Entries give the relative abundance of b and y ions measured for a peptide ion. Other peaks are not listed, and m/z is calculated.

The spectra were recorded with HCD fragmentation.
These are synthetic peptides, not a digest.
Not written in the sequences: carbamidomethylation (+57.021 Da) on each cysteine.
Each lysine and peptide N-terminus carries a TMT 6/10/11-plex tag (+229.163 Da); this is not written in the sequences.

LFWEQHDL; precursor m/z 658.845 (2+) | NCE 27
132.10; 2 = y1+,
247.13; 3 = y2+,
343.25; 6 = b1+,
384.19; 31 = y3+,
490.32; 7 = b2+,
512.25; 7 = y4+,
535.78; 46 = b6++,
593.30; 100 = b7++,
676.40; 8 = b3+,
805.44; 27 = b4+,
827.37; 3 = y6+,
933.50; 53 = b5+,
974.44; 2 = y7+

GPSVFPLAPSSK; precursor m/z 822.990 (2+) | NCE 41
287.19; 38 = b1+,
376.28; 24 = y1+,
384.24; 5 = b2+,
463.31; 20 = y2+,
471.28; 65 = b3+,
550.34; 11 = y3+,
570.34; 80 = b4+,
647.39; 100 = y4+,
717.41; 52 = b5+,
718.43; 47 = y5+,
814.47; 7 = b6+,
831.51; 5 = y6+,
927.55; 15 = b7+,
928.57; 32 = y7+,
998.59; 8 = b8+,
1075.63; 6 = y8+

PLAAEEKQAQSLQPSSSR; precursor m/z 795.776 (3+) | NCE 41
175.12; 80 = y1+,
262.15; 19 = y2+,
349.18; 13 = y3+,
440.31; 61 = b2+,
511.34; 66 = b3+,
533.27; 100 = y5+,
582.38; 42 = b4+,
599.37; 39 = b7++,
661.33; 24 = y6+,
663.40; 39 = b8++,
698.91; 33 = b9++,
711.42; 43 = b5+,
762.94; 54 = b10++,
773.43; 23 = y12++,
774.41; 23 = y7+,
806.46; 40 = b11++,
837.95; 12 = y13++,
840.47; 30 = b6+,
861.44; 46 = y8+,
863.00; 15 = b12++,
937.99; 18 = y15++,
973.51; 18 = y16++,
989.50; 23 = y9+,
1060.54; 30 = y10+,
1106.10; 14 = b17++,
1188.60; 18 = y11+